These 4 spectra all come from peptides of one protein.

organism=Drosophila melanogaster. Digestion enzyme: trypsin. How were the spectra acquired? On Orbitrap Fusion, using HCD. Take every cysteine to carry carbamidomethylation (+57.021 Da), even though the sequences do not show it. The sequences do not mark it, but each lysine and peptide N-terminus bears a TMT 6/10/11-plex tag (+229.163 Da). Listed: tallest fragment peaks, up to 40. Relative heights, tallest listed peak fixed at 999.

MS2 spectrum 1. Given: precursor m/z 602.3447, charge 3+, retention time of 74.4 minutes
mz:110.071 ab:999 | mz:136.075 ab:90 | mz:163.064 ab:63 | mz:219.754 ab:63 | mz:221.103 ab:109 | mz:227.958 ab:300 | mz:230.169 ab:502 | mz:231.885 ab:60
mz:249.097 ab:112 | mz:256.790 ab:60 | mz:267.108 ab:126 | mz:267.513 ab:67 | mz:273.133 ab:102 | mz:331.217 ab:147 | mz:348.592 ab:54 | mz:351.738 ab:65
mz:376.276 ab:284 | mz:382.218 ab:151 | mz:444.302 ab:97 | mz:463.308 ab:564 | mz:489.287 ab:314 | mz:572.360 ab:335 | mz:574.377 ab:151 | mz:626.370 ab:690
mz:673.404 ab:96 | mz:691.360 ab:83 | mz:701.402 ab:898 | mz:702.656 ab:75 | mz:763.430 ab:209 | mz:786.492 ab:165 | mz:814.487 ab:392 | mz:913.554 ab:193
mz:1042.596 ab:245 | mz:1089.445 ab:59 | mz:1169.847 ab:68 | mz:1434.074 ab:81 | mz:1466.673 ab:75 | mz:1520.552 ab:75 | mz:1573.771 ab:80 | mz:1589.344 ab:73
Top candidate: TLQELVEHYSK
Confidence in the match: 99%
Other possibilities: -
Labelled peaks: 376.276 y1, 463.308 y2, 626.370 y3, 763.430 y4, 382.218 y4²⁺, 331.217 b1, 444.302 b2, 572.360 b3, 701.402 b4, 814.487 b5, 913.554 b6, 1042.596 b7, 673.404 a4, 786.492 a5, 249.097 EH-H2O internal, 267.108 EH internal, 110.071 imm(H), 136.075 imm(Y), 230.169 cleaved tag

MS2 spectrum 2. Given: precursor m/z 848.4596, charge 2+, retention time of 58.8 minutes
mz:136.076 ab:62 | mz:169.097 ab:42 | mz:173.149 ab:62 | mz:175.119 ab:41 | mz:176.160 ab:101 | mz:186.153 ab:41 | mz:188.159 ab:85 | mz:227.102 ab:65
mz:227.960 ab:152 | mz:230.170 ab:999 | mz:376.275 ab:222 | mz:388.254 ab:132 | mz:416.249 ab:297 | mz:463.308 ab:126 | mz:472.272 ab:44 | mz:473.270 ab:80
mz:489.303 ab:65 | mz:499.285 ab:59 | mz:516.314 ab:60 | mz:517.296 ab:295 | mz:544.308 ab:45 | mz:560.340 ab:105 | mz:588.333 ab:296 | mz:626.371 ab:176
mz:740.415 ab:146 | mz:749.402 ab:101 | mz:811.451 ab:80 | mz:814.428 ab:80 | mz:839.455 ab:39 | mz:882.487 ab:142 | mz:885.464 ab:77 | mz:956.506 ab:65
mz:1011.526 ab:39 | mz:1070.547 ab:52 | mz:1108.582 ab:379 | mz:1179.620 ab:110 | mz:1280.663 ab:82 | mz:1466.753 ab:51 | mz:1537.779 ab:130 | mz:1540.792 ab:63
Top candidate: WTAPEAANYSK
Confidence in the match: 99%
Other possibilities: -
Labelled peaks: 376.275 y1, 463.308 y2, 626.371 y3, 740.415 y4, 811.451 y5, 882.487 y6, 1011.526 y7, 1108.582 y8, 1179.620 y9, 1280.663 y10, 416.249 b1, 517.296 b2, 588.333 b3, 814.428 b5, 885.464 b6, 956.506 b7, 1070.547 b8, 499.285 b2-H2O, 388.254 a1, 489.303 a2, 560.340 a3, 839.455 p-H2O²⁺, 169.097 AP internal, 227.102 PE internal, 136.076 imm(Y), 230.170 cleaved tag

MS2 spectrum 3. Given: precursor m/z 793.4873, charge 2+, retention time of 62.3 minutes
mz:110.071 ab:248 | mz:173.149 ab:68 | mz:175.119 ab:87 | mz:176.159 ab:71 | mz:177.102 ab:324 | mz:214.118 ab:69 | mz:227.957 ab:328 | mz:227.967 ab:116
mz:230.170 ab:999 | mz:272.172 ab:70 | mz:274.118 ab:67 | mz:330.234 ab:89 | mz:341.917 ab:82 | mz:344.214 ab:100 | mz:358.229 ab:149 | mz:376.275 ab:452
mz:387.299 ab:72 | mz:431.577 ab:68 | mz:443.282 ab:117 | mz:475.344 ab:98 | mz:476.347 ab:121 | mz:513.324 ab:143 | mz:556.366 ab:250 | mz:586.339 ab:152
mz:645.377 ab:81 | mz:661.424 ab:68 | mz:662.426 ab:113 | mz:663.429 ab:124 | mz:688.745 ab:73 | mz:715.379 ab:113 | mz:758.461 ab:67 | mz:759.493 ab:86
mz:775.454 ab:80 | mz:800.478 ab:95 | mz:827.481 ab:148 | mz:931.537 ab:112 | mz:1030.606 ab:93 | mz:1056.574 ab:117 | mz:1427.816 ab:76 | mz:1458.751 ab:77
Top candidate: NVLVGDGNIVK
Confidence in the match: 99%
Other possibilities: -
Labelled peaks: 376.275 y1, 475.344 y2, 759.493 y5, 931.537 y7, 1030.606 y8, 344.214 b1, 443.282 b2, 556.366 b3, 827.481 b6, 230.170 cleaved tag

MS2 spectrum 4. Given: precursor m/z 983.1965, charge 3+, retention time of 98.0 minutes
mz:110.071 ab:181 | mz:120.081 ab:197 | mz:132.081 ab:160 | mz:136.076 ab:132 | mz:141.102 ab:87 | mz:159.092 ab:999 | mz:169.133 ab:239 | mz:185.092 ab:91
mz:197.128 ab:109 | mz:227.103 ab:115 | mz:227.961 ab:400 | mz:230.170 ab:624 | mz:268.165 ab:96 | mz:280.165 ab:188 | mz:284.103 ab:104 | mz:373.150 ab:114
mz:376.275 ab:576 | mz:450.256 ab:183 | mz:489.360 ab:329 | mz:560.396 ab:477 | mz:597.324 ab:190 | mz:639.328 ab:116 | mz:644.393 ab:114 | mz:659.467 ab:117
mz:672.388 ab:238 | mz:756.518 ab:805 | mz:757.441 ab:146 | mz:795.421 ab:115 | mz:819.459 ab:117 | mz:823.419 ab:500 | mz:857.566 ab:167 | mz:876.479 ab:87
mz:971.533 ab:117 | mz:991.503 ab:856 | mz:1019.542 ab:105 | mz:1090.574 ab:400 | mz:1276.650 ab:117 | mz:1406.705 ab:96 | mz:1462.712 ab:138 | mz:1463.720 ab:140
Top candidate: LGSGQFGDVWEGLWNNTTPVAIK
Confidence in the match: 99%
Other possibilities: -
Labelled peaks: 376.275 y1, 489.360 y2, 560.396 y3, 659.467 y4, 756.518 y5, 857.566 y6, 672.388 b5, 819.459 b6, 876.479 b7, 991.503 b8, 1090.574 b9, 1276.650 b10, 1462.712 b12, 644.393 a5, 169.133 PV-CO internal, 197.128 PV internal, 268.165 PVA internal, 373.150 WEG internal, 120.081 imm(F), 159.092 imm(W), 230.170 cleaved tag, 1463.720 b12 isotope

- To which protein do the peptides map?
  Tyrosine-protein kinase Src42A (Src42A, Q9V9J3).

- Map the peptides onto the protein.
  TLQELVEHYSK (199-209), LGSGQFGDVWEGLWNNTTPVAIK (254-276), NVLVGDGNIVK (375-385), WTAPEAANYSK (412-422).

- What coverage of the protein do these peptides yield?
  Of the 517 residues in the protein, the peptides cover 56, or 11%.